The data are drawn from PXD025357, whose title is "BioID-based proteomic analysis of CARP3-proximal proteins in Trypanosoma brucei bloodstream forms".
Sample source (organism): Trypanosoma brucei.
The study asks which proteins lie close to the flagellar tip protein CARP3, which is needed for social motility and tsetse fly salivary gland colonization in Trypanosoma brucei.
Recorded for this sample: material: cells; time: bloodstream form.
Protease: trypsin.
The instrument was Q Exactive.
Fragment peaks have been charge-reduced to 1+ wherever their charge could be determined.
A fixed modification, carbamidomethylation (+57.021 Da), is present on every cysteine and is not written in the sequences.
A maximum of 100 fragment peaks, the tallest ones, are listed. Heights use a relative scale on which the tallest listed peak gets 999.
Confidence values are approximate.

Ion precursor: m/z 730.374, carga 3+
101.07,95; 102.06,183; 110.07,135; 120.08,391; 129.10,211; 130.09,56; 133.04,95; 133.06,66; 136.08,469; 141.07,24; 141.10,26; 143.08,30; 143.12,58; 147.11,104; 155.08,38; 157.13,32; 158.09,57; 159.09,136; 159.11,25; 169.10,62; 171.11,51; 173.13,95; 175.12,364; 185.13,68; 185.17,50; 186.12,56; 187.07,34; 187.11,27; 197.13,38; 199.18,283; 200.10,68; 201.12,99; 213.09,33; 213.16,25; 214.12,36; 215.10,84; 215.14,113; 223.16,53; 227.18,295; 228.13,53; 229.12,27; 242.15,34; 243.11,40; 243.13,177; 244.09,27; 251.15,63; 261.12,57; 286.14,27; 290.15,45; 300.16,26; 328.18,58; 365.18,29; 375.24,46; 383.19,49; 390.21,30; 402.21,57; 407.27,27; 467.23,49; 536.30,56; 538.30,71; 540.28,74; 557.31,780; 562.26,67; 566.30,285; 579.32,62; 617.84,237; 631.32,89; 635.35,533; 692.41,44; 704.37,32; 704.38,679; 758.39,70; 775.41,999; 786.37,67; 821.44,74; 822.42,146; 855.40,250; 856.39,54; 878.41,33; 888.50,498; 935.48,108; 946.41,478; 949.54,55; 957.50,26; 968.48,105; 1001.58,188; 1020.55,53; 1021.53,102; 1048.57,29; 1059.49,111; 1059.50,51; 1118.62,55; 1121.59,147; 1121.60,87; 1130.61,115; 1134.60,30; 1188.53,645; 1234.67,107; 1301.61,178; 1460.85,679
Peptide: HISEVYGCLELLAFPGIDR, confident, 99%
Molecular formula: C99H153N25O29S
Matched intensity: 63%
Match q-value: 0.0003
Source protein: Post-transcriptional regulator MKT1 (MKT1, Q587E3)
Location: 192-210
Matched peaks: y1 +R (175.12); y2 +D (290.15); y5 +PGI (557.31); y6 +F (704.38); y7 +A (775.41); y8 +L (888.50); y9 +L (1001.58); y10 +E (1130.61); b2 +HI (251.15); b4 +SE (467.23); b5 +V (566.30); b6++ +Y (365.18); b7 +G (786.37); b8 +C (946.41); b9 +L (1059.49); b10 +E (1188.53); b11 +L (1301.61); y1-NH3 (158.09); y5-NH3 (540.28); y7-NH3 (758.39); a2 (223.16); a5 (538.30); int. GI-CO (143.12); int. PG (155.08); int. LA-CO (157.13); int. GI (171.11); int. IS-CO (173.13); int. LA (185.13); int. LL-CO (199.18); int. IS (201.12); int. LE-CO (215.14); int. LL (227.18); int. EV (229.12); int. LE (243.13); int. GID (286.14); int. PGID (383.19); immonium E (102.06); immonium H (110.07); immonium F (120.08); immonium C(cam) (133.04); immonium Y (136.08)